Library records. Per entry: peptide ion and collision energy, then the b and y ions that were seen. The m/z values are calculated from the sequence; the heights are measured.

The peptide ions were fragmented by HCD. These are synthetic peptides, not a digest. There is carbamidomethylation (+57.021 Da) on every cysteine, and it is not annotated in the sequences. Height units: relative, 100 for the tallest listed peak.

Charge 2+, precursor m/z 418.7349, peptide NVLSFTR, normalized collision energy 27
175.119; 4 = y1
214.119; 21 = b2
276.167; 2 = y2
312.179; 1 = y5(2+)
327.203; 3 = b3
361.713; 1 = y6(2+)
423.235; 6 = y3
510.267; 37 = y4
623.351; 100 = y5
722.420; 2 = y6

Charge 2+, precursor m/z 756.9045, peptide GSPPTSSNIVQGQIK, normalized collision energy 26
145.061; 1 = b2
147.113; 1 = y1
242.114; 1 = b3
260.197; 1 = y2
339.166; 1 = b4
388.255; 1 = y3
440.214; 1 = b5
445.277; 1 = y4
527.246; 1 = b6
573.336; 1 = y5
587.825; 1 = y11(2+)
614.278; 1 = b7
636.351; 2 = y12(2+)
672.404; 2 = y6
684.878; 100 = y13(2+)
728.394; 1 = y14(2+)
785.488; 1 = y7
841.405; 1 = b9
899.531; 1 = y8
940.473; 1 = b10
986.563; 1 = y9
1068.532; 1 = b11
1073.595; 1 = y10
1174.643; 1 = y11
1271.695; 5 = y12
1366.696; 1 = b14
1368.748; 1 = y13

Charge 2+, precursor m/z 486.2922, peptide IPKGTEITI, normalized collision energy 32
132.102; 58 = y1
211.144; 8 = b2
233.150; 94 = y2
313.679; 3 = b6(2+)
339.239; 5 = b3
370.221; 2 = b7(2+)
396.261; 2 = b4
420.745; 14 = b8(2+)
429.750; 4 = y8(2+)
497.308; 3 = b5
626.351; 100 = b6
739.435; 70 = b7
761.440; 8 = y7
840.483; 36 = b8
858.493; 38 = y8

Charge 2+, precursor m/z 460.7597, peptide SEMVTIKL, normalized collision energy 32
132.102; 8 = y1
217.082; 100 = b2
260.197; 79 = y2
287.202; 1 = y5(2+)
348.122; 19 = b3
373.281; 14 = y3
447.191; 1 = b4
474.329; 33 = y4
548.238; 2 = b5
573.397; 25 = y5
704.438; 36 = y6
833.480; 1 = y7

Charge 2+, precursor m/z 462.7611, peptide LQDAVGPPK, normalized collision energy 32
147.113; 3 = y1
242.150; 22 = b2
244.166; 10 = y2
249.158; 1 = y5(2+)
341.218; 41 = y3
357.177; 7 = b3
398.240; 60 = y4
406.219; 3 = y8(2+)
428.214; 3 = b4
497.308; 15 = y5
568.345; 20 = y6
584.304; 1 = b6
681.357; 1 = b7
683.372; 100 = y7
811.431; 25 = y8